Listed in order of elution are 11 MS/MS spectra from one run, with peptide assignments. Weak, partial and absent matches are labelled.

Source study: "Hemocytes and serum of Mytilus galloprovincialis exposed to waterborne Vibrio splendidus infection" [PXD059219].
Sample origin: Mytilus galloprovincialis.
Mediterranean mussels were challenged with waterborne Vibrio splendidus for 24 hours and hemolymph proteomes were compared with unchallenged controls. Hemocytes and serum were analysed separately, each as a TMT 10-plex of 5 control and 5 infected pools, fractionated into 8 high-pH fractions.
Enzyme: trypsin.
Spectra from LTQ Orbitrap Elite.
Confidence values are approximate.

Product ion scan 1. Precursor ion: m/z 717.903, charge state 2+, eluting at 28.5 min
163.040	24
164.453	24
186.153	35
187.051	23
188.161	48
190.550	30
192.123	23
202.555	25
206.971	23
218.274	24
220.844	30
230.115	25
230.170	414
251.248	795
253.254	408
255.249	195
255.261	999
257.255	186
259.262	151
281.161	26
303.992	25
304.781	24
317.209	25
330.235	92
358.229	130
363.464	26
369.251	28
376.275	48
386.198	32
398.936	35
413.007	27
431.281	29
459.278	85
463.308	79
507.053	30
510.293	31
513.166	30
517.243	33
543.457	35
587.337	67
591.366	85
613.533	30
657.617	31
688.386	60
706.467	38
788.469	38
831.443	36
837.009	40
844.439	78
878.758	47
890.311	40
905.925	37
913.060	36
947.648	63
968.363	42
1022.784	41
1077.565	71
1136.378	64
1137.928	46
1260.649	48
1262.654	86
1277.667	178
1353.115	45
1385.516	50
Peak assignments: 230.17 whole tag, 330.24 a_1, 358.23 b_1, 376.28 y_1, 431.28 a_2, 459.28 b_2, 463.31 y_2, 587.34 b_3, 591.37 y_3, 831.44 y_5-NH3, 844.44 b_5, 1077.57 y_7
Putative peptide: [TMT6plex]-QTQEQQSK[TMT6plex]
Confidence: 80%

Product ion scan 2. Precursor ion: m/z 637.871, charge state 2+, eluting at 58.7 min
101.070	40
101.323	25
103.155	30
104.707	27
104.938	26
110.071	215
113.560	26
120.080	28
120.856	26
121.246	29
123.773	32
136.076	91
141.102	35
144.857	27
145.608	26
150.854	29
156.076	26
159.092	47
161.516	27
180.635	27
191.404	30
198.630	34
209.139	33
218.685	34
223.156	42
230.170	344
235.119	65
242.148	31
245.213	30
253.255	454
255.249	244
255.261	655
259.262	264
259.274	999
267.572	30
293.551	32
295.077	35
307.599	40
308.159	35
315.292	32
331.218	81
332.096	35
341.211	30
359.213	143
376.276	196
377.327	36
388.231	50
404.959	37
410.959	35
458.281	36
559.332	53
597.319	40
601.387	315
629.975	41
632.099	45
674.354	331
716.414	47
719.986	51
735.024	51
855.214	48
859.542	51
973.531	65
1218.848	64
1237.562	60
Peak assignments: 101.07 Q immonium, 230.17 whole tag, 331.22 a_1, 359.21 b_1, 376.28 y_1, 458.28 b_2, 559.33 b_3, 601.39 y_3, 674.35 b_4, 716.41 y_4
Putative peptide: [TMT6plex]-EVTDPQK[TMT6plex]
Confidence: 40%

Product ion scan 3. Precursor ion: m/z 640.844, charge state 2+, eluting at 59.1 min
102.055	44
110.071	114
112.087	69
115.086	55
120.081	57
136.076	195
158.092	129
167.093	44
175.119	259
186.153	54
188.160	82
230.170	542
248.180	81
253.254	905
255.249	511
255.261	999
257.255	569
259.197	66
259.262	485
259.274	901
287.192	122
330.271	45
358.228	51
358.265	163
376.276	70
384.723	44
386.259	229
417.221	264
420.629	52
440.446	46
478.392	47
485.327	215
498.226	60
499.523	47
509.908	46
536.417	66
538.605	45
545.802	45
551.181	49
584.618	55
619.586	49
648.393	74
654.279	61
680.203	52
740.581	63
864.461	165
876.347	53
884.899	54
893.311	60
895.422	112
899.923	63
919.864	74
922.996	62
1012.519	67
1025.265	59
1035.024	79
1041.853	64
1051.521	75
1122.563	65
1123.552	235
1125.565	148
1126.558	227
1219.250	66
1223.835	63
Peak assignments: 112.09 R-NH3 immonium, 136.08 Y immonium, 158.09 y_1-NH3, 175.12 y_1, 230.17 whole tag, 259.20 a_1, 287.19 b_1, 358.27 a_2, 386.26 b_2, 417.22 y_4, 485.33 b_3, 648.39 b_4, 864.46 b_6, 895.42 y_8
Putative peptide: [TMT6plex]-GVVYTDANGR
Confidence: 80%

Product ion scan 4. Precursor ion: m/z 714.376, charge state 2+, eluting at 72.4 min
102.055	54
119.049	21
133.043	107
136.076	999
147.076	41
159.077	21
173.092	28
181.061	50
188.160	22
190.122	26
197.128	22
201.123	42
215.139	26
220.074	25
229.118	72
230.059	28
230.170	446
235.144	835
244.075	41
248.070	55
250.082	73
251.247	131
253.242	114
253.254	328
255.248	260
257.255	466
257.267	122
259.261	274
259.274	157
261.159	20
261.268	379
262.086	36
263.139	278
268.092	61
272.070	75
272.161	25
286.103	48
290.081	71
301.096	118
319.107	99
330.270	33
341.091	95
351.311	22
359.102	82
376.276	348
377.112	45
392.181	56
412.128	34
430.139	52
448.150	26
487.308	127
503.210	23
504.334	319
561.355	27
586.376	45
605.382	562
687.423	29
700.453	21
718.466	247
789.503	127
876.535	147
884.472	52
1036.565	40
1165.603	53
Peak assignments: nothing assigned
Putative peptide: none found

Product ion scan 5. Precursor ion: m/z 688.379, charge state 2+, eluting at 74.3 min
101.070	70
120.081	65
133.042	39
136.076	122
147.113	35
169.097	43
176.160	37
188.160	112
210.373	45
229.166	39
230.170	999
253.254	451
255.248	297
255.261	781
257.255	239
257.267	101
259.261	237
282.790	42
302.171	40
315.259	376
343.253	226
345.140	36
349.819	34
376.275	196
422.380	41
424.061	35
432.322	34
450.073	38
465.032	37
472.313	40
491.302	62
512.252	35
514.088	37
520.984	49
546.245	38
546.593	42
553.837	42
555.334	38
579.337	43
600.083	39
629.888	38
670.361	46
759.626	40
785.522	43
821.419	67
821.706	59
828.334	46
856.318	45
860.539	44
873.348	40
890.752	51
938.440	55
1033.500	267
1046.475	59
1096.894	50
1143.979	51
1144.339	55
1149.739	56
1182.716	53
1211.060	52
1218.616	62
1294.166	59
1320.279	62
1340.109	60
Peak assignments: 101.07 Q immonium, 230.17 whole tag, 315.26 a_1, 343.25 b_1, 376.28 y_1, 491.30 y_2, 555.33 b_3, 670.36 b_4, 821.42 y_5, 1033.50 y_7
Putative peptide: [TMT6plex]-LPDDQSDK[TMT6plex]
Confidence: 60%

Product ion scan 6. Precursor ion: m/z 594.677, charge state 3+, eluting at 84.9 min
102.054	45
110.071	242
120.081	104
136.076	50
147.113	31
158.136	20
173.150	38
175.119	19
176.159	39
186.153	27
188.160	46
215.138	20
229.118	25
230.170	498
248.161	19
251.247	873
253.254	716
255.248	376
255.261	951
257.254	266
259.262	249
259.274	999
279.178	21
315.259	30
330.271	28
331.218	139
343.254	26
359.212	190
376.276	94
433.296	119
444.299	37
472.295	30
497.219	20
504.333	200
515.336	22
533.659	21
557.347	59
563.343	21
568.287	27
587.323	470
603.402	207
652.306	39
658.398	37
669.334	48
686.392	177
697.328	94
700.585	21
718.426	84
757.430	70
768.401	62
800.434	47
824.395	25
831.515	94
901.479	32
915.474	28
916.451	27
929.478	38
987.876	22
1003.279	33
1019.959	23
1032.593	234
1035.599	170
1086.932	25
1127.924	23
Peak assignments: 102.05 E immonium, 110.07 H immonium, 230.17 whole tag, 315.26 a_1, 343.25 b_1, 376.28 y_1, 504.33 y_2, 557.35 b_3, 603.40 y_3, 658.40 a_4, 686.39 b_4, 800.43 b_5, 901.48 a_6, 929.48 b_6
Putative peptide: [TMT6plex]-IVDENEHIVQK[TMT6plex]
Confidence: 90%
Taxon: Mytilus galloprovincialis
Order not fixed by the main ion series: V2-D3, H7-I8

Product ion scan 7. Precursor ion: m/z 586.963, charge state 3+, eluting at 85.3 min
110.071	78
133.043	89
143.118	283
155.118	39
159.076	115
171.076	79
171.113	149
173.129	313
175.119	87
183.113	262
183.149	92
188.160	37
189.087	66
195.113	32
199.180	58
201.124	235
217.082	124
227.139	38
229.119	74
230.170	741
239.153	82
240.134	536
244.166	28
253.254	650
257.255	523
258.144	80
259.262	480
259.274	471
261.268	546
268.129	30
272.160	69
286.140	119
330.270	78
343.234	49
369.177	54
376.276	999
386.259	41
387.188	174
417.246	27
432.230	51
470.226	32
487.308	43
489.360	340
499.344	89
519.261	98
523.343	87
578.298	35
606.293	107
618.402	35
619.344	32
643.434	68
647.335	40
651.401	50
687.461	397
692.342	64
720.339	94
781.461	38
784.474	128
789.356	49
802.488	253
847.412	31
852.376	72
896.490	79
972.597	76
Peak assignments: 133.04 C(cam) immonium, 230.17 whole tag, 376.28 y_1, 432.23 b_2, 519.26 b_3, 523.34 y_2, 578.30 a_4, 606.29 b_4, 651.40 y_3, 692.34 a_5, 720.34 b_5
Putative peptide: [TMT6plex]-DSSSNC[Carbamidomethyl]VEQFK[TMT6plex]
Confidence: 80%

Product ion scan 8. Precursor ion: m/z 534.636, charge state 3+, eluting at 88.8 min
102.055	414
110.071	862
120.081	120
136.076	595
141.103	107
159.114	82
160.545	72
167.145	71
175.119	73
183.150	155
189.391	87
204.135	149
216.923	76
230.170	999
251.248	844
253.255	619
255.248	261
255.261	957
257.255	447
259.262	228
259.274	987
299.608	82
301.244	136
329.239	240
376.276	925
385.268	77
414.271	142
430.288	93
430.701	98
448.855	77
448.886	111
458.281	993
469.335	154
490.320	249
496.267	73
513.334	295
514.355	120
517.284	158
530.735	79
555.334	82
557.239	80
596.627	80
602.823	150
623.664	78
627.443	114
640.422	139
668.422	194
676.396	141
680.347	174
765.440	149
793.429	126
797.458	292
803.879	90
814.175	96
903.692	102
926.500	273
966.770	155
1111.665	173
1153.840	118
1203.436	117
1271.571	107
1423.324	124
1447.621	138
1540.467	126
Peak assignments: 102.06 E immonium, 110.07 H immonium, 136.08 Y immonium, 230.17 whole tag, 301.24 a_1, 329.24 b_1, 376.28 y_1, 430.29 a_2, 458.28 b_2, 513.33 y_2, 555.33 b_3, 640.42 a_4, 668.42 b_4, 676.40 y_3, 797.46 b_5, 926.50 b_6
Putative peptide: [TMT6plex]-VEPLEEYHK[TMT6plex]
Confidence: 98%
Taxon: Mytilus galloprovincialis
Order not fixed by the main ion series: none

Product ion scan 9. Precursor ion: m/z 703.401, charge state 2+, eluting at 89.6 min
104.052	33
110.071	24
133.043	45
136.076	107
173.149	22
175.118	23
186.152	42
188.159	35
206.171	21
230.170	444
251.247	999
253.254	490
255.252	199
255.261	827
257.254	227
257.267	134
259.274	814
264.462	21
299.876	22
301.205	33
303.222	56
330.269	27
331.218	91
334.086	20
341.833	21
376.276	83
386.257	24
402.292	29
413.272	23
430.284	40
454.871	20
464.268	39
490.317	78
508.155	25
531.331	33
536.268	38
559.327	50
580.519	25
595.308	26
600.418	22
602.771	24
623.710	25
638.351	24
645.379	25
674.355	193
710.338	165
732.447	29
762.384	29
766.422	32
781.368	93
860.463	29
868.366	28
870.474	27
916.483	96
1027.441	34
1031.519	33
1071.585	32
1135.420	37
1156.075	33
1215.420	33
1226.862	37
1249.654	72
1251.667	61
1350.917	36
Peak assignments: 230.17 whole tag, 303.22 a_1, 331.22 b_1, 376.28 y_1, 402.29 a_2, 430.28 b_2, 490.32 y_2, 531.33 a_3, 559.33 b_3, 674.36 b_4, 732.45 y_4, 916.48 b_6
Putative peptide: [TMT6plex]-TVEDLENK[TMT6plex]
Confidence: 75%

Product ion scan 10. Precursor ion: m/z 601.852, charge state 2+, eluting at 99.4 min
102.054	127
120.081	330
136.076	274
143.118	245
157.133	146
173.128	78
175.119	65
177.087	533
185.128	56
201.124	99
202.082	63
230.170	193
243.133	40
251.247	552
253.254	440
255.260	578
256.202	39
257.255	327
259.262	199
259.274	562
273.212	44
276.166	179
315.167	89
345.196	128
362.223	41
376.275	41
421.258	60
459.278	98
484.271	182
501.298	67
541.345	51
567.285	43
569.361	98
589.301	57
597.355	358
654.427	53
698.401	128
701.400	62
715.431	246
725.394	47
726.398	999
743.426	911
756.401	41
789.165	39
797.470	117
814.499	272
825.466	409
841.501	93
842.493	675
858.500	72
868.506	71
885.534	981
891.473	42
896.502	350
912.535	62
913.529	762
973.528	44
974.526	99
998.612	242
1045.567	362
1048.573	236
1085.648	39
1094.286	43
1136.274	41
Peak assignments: 102.05 E immonium, 177.09 y_2, 230.17 whole tag, 345.20 b_1, 484.27 b_2-NH3, 501.30 b_2, 597.36 b_3-NH3, 715.43 a_4, 726.40 b_4-NH3, 743.43 b_4, 814.50 a_5, 825.47 b_5-NH3, 842.49 b_5, 858.50 y_8, 885.53 a_6, 896.50 b_6-NH3, 913.53 b_6
Putative peptide: [TMT6plex]-DRIEVALSA
Confidence: 75%

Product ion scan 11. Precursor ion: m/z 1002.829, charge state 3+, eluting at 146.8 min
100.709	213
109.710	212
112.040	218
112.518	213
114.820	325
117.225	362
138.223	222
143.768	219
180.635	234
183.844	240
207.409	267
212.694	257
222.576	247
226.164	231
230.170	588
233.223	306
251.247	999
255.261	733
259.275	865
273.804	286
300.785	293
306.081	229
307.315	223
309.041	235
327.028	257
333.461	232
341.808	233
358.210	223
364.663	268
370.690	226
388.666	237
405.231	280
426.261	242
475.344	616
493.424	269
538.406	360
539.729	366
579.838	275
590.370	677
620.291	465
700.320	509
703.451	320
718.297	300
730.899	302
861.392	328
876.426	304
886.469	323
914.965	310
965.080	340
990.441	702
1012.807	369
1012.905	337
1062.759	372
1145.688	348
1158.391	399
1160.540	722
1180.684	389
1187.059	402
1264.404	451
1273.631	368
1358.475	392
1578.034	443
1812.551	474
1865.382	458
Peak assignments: 230.17 whole tag, 475.34 y_2, 590.37 y_3, 620.29 b_3, 703.45 y_4, 861.39 b_6, 914.97 y_14-H2O++, 990.44 b_7, 1160.54 b_9, 1273.63 b_10
Putative peptide: [TMT6plex]-EC[Carbamidomethyl]TSPGELGINVDGPMEC[Carbamidomethyl]QIDVK[TMT6plex]
Confidence: 90%
Taxon: Mytilus galloprovincialis
Order not fixed by the main ion series: E1-T3, S4-G6, L8-G9, N11-Q19, V22-K23